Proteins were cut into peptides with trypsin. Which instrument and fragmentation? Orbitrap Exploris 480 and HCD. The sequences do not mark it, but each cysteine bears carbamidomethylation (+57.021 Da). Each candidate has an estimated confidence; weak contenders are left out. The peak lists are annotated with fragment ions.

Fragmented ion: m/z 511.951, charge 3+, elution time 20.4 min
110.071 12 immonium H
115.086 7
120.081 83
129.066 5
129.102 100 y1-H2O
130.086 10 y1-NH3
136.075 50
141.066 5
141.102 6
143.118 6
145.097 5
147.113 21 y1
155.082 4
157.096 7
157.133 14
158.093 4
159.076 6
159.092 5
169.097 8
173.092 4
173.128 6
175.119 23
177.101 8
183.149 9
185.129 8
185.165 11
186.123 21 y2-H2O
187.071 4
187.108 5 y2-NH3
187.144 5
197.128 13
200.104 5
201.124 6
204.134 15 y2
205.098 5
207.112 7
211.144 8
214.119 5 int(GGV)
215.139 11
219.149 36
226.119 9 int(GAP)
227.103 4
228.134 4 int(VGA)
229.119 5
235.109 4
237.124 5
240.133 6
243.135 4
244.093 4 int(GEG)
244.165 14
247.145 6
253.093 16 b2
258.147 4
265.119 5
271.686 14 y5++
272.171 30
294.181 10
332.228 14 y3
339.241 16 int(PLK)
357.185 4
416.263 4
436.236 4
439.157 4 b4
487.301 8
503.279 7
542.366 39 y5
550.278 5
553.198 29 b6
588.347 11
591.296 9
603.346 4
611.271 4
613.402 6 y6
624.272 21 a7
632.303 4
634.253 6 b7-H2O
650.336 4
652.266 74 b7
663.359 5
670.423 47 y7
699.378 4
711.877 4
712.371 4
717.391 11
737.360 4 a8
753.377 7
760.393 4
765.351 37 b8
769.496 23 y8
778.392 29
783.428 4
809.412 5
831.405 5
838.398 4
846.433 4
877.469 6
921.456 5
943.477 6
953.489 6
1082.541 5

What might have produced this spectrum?
DHGEGGVIVGAPLKGK [almost certain, 99%]

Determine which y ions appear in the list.
y1, y2, y3, y5, y6, y7 and y8.

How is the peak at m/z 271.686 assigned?
m/z 271.686 represents y5++, namely the last 5 residues (PLKGK), charge 2+.

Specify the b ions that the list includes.
b2, b4, b6, b7 and b8.